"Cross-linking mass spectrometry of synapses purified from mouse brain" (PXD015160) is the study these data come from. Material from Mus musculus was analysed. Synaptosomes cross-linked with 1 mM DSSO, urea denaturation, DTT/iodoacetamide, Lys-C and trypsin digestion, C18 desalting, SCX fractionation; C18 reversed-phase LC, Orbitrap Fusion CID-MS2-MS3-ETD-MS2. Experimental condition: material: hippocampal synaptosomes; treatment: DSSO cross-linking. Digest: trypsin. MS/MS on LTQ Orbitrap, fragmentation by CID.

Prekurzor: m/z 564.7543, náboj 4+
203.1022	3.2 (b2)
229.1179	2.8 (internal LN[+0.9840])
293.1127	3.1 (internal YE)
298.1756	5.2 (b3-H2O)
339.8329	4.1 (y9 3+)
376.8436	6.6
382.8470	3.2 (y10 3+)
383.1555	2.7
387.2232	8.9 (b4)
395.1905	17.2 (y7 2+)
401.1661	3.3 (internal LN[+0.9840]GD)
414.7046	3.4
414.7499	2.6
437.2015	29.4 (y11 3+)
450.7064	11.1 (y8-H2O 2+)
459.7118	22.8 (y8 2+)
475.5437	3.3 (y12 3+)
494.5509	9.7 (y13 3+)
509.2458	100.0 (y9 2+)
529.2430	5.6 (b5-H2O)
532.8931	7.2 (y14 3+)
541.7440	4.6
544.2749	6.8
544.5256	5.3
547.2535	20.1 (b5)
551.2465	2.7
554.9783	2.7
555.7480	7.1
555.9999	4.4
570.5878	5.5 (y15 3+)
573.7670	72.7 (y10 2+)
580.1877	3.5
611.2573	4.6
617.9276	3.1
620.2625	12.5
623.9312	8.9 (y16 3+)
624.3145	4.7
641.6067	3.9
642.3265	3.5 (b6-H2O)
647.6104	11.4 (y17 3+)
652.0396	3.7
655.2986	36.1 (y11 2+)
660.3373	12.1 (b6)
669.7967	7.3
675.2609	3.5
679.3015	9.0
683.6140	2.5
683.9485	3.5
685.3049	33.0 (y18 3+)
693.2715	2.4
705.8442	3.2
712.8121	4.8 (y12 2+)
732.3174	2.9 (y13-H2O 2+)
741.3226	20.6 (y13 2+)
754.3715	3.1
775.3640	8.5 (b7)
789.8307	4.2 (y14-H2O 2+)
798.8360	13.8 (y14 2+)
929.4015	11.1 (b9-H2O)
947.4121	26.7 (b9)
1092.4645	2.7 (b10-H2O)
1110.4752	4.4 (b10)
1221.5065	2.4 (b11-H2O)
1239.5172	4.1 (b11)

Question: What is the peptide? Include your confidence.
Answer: TTLAC[+57.0215]LN[+0.9840]GDYEVEPGHGHER (0.99)

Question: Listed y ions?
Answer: y7, y8, y9, y10, y11, y12, y13, y14, y15, y16, y17 and y18.

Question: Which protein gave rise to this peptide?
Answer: Adenylate cyclase type 1 (Adcy1, O88444), residues 442 to 461.

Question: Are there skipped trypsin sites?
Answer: None were missed.

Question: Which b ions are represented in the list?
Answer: b2, b4, b5, b6, b7, b9, b10 and b11.